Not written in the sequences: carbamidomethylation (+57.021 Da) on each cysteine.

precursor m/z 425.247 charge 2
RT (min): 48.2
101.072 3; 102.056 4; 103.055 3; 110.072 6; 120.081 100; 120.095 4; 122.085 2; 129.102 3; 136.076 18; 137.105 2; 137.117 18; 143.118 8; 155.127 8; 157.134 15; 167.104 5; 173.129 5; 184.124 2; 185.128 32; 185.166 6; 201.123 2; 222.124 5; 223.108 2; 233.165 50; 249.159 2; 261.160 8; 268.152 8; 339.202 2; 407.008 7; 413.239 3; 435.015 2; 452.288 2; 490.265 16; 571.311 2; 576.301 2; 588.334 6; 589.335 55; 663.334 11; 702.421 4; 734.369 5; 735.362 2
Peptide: FIVGFTR[+10.0083] [0.95]
Formula: C35[13C]6H62N6[15N]4O9 | Cleavages seen: 4 of 6 | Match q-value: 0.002 | Measured neutral mass: 848.479 Da
Identified fragments:
101.072 3 "none"; 102.056 4 "none"; 103.055 3 "none"; 110.072 6 "none"; 120.081 100 "imm(F)"; 120.095 4 "none"; 122.085 2 "none"; 129.102 3 "none"; 136.076 18 "none"; 137.105 2 "none"; 137.117 18 "none"; 143.118 8 "none"; 155.127 8 "none"; 157.134 15 "none"; 167.104 5 "none"; 173.129 5 "none"; 184.124 2 "none"; 185.128 32 "y1"; 185.166 6 "none"; 201.123 2 "none"; 222.124 5 "none"; 223.108 2 "none"; 233.165 50 "a2"; 249.159 2 "none"; 261.160 8 "b2"; 268.152 8 "none"; 339.202 2 "none"; 407.008 7 "none"; 413.239 3 "none"; 435.015 2 "none"; 452.288 2 "none"; 490.265 16 "y4"; 571.311 2 "none"; 576.301 2 "none"; 588.334 6 "none"; 589.335 55 "y5"; 663.334 11 "none"; 702.421 4 "y6"; 734.369 5 "none"; 735.362 2 "none"

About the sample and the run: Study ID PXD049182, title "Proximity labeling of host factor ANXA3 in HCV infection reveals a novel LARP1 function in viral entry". Protease used: trypsin. Data were collected with HCD fragmentation on Q Exactive.